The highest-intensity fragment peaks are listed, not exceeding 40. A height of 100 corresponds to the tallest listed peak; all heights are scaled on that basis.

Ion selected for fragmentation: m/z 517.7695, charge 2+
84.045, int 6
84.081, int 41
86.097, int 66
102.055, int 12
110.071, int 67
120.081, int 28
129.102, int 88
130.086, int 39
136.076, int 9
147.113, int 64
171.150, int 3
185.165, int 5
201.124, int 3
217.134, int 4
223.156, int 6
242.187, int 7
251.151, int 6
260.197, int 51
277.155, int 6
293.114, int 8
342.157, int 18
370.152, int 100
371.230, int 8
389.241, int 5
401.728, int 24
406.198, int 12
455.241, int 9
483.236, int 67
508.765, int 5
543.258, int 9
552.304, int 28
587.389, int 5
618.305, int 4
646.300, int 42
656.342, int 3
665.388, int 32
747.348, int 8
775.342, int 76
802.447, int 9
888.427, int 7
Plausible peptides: no reliable match

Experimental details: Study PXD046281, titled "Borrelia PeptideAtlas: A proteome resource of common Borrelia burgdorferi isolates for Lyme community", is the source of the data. The biological material was derived from Borreliella burgdorferi.